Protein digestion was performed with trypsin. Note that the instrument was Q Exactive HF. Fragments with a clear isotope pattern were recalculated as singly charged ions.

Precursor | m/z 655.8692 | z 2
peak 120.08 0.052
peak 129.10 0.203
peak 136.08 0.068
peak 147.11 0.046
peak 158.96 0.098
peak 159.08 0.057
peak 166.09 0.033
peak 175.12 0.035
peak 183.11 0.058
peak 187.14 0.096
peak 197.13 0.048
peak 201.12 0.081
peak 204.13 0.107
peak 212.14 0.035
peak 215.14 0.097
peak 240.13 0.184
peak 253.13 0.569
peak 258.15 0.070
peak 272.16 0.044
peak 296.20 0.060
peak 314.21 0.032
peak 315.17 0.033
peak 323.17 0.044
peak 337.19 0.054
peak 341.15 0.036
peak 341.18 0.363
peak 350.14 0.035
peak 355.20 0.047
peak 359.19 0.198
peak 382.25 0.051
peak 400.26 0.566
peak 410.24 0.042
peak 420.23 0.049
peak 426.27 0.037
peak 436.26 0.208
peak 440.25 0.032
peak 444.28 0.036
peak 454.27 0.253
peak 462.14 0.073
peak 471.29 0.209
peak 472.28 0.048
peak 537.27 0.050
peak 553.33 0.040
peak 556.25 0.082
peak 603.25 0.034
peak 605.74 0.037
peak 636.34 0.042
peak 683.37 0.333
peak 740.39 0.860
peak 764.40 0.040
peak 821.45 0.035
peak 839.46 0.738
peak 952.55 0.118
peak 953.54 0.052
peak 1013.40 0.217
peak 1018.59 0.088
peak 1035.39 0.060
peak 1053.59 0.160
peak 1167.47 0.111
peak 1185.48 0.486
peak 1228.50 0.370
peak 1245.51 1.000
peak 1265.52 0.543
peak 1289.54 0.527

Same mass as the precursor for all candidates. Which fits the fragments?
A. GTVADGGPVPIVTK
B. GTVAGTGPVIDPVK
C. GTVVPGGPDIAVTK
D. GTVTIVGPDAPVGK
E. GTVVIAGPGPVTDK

D, GTVTIVGPDAPVGK. Matched fragment ions of the b and y series: 4 for A, 5 for B, 5 for C, 13 for D and 4 for E.

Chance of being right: 99%
Assignments:
129.10  y1-H2O
147.11  y1
159.08  b2
183.11  internal-TV-H2O
187.14  internal-TI-CO
197.13  internal-PV
201.12  internal-TV
204.13  y2
215.14  internal-TI
240.13  b3-H2O
258.15  b3
296.20  internal-VTI-H2O
314.21  internal-VTI
341.15  internal-GPDA
341.18  b4-H2O
359.19  b4
382.25  y4-H2O
400.26  y4
444.28  a5
454.27  b5-H2O
471.29  y5
472.28  b5
537.27  internal-PDAPVG
553.33  b6-H2O
683.37  y7
740.39  y8
821.45  y9-H2O
839.46  y9
952.55  y10
1053.59  y11